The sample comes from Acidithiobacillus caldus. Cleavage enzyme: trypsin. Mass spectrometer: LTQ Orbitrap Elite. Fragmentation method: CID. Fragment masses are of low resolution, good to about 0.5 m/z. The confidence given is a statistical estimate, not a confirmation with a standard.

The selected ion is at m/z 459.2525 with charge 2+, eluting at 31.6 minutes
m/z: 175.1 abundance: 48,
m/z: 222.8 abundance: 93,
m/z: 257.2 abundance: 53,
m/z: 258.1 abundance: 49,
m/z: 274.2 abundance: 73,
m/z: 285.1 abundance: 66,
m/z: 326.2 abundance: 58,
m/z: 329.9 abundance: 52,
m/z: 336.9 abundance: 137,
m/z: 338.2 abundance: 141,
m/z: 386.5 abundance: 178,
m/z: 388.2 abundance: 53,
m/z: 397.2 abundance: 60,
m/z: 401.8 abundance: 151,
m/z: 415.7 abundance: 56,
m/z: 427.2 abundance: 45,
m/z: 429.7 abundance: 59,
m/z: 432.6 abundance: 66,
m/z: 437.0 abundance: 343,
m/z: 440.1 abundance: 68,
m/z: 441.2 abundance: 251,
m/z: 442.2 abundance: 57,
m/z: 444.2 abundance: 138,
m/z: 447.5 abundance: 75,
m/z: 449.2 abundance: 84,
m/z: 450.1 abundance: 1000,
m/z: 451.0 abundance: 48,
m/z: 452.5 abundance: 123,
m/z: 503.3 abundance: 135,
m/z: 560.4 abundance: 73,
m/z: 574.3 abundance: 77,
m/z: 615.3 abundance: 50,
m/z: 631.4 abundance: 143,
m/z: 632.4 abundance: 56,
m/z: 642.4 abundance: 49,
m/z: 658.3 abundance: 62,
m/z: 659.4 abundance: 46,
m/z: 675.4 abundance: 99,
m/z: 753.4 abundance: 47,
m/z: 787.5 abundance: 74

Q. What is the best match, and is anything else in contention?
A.
1. EITADQLK (99%)

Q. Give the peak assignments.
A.
b3-H2O 326.2
y6^2 338.2
y3 388.2
b4-H2O 397.2
p-H2O^2 450.1
y4 503.3
y5 574.3
y6 675.4
b7-H2O 753.4